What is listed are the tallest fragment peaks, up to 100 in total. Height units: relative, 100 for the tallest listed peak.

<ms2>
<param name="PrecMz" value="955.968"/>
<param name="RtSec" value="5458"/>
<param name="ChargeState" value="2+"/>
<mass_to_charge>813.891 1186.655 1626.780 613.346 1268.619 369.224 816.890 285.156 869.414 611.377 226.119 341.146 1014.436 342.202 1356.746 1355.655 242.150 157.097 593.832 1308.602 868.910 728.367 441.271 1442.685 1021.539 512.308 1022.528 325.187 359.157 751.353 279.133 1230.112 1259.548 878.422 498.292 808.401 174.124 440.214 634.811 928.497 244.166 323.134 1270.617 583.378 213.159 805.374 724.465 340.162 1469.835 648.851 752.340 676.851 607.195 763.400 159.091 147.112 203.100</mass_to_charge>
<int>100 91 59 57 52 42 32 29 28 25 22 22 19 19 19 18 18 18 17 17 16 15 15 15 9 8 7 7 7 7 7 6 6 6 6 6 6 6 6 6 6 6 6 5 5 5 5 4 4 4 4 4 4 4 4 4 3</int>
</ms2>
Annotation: y3 = 369.224 | y5 = 613.346 | y6 = 728.367 | y8 = 928.497 | y11 = 1268.619 | y11++ = 634.811 | y12 = 1355.655 | y13 = 1442.685 | y15 = 1626.780 | y15++ = 813.891 | b1 = 157.097 | b2 = 285.156 | y15-NH3++ = 805.374 | y16-H2O++ = 868.910 | internal QP = 226.119 | internal PEN-H2O = 323.134 | internal PEN = 341.146 | internal PSSS = 359.157 | y16-H2O++ M+1 = 869.414
Best hit: (carb)-LQPSSSPENSLDPFPPR
Match confidence: 0.99
Formula: C83H127N23O29 | Explained intensity: 55% | From protein: Ataxin-2-like protein (ATXN2L, Q8WWM7) | Organism: Homo sapiens | Neutral mass: 1909.921 Da

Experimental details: Source organism: Homo sapiens. Sample details: strain: U2OS; treatment: hydroxyurea; time: 24 h; extract: His10-SUMO-2 conjugate purification (denaturing). Digestion of the proteins employed trypsin. Fragmentation by HCD.